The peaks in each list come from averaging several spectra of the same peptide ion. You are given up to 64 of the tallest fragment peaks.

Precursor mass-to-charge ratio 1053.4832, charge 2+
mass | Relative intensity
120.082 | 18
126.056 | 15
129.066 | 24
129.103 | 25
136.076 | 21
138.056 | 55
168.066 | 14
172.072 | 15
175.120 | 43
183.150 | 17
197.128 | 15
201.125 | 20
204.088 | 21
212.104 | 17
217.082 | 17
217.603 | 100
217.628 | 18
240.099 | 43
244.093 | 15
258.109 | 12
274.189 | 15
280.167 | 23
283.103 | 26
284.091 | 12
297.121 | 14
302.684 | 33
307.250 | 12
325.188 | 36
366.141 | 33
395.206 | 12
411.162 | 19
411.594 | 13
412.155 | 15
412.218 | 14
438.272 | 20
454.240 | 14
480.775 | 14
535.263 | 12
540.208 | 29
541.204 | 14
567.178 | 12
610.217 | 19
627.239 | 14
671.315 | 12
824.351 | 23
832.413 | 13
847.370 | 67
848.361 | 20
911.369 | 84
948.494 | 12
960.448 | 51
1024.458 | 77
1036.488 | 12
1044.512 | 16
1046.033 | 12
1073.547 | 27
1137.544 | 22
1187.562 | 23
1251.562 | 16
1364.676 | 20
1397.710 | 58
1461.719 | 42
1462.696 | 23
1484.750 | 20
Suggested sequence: EQGNESPLNIIAC(cam)E(ox)NMV(ox)R
Confidence: 0.99
Modifications: carbamidomethylation on C13, oxidation on E14 and oxidation on V17 | Theoretical neutral mass: 2104.9518 Da | Cleavages seen: 9 of 17
Labelled peaks: 175.120 (y1) | 240.099 (b2-18) | 258.109 (b2) | 297.121 (b3-18) | 325.188 (int. PLN) | 411.162 (b4-18) | 412.218 (int. SPLN) | 438.272 (int. PLNI) | 535.263 (y4) | 540.208 (b5-18) | 541.204 (b5-18 13C) | 627.239 (b6-18) | 911.369 (y7) | 1024.458 (y8) | 1137.544 (y9) | 1251.562 (y10) | 1364.676 (y11) | 1461.719 (y12)

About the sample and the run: The sample is from Escherichia coli. How were the ions fragmented? By HCD.